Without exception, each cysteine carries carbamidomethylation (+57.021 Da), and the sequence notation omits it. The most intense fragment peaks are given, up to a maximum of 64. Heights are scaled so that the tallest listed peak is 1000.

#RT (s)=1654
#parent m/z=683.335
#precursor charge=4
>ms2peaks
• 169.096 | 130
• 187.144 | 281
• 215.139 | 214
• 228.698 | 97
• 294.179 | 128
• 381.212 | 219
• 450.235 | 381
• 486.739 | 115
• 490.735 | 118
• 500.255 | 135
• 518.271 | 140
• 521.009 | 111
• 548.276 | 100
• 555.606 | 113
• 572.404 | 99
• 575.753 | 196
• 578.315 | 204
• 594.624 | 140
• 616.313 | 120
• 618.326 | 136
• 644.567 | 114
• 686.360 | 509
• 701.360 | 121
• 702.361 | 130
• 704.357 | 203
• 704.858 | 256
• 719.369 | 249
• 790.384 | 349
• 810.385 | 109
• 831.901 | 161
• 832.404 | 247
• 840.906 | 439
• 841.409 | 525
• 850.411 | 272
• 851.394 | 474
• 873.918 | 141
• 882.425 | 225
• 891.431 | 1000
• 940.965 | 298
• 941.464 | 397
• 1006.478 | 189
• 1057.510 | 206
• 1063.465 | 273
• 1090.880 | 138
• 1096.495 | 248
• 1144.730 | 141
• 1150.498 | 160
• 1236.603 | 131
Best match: GTKYPATMVTTGDHDDRVVPAHSFK, 99%
PTMs: none; Bonds covered: 13 of 24; Protein match: prolyl oligopeptidase (Fjoh_1313, A5FKD2); Position in protein: 619-643
Peak annotations: 169.096 is int PA, 294.179 is y2, 381.212 is y3, 450.235 is b4, 500.255 is int PATMV, 518.271 is y4, 578.315 is y10 2+, 594.624 is y16 3+, 618.326 is b6, 686.360 is y6, 701.360 is b7-H2O, 704.357 is y12 2+, 704.858 is y12 2+ iso1, 719.369 is b7, 790.384 is y14 2+, 831.901 is y15-H2O 2+, 832.404 is b8-H2O, 840.906 is y15 2+, 841.409 is y15 2+ iso1, 850.411 is b8, 882.425 is y16-H2O 2+, 891.431 is y16 2+, 940.965 is y17 2+, 941.464 is y17 2+ iso1, 1006.478 is y18 2+

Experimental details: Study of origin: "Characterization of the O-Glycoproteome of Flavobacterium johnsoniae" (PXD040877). Derived from Flavobacterium johnsoniae UW101. Experimental condition: strain: UW101; extract: SDS-PAGE gel bands, trypsin digest. Enzyme: trypsin. Spectra from Orbitrap Fusion Lumos.